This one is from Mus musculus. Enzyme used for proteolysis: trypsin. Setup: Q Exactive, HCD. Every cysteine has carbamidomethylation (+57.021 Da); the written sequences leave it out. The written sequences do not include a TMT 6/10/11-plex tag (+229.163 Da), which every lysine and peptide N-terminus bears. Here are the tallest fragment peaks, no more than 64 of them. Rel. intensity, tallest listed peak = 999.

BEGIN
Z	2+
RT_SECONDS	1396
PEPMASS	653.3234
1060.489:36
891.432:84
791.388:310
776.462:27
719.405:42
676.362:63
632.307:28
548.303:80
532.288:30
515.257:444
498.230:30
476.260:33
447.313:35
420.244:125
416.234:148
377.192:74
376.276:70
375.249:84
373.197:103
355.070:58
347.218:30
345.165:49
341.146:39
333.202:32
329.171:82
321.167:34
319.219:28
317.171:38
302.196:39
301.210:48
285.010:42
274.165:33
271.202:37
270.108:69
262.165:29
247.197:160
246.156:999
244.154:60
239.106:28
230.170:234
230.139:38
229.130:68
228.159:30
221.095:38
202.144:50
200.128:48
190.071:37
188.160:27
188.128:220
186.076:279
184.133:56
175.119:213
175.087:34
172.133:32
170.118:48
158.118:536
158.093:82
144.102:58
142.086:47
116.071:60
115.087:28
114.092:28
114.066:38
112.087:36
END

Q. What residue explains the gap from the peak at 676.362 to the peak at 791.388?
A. The step is 115.026; aspartate (D) has residue mass 115.027 and matches it.

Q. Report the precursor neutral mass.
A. The m/z less the proton mass (1.00728), all multiplied by 2, is 1304.632 Da.

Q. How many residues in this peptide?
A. It contains 9 residues.

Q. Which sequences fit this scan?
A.
#1 W[+3.9949]QQDPGDAR, 0.90

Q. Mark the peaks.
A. {"y2": 246.156, "y5": 515.257, "b4": 791.388, "tag ion": 230.170, "y1": 175.119, "b1": 420.244, "y1-NH3": 158.093, "b2": 548.303, "internal-DPG": 270.108, "y2-NH3": 229.130, "b3": 676.362, "internal-QDP": 341.146, "b7": 1060.489, "R-NH3 immonium": 112.087, "y5-NH3": 498.230}

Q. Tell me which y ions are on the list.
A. y1, y2 and y5.

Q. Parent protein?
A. Alpha-protein kinase 3 (Alpk3, Q924C5), residues 703 to 711.

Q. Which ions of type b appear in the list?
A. b1, b2, b3, b4 and b7.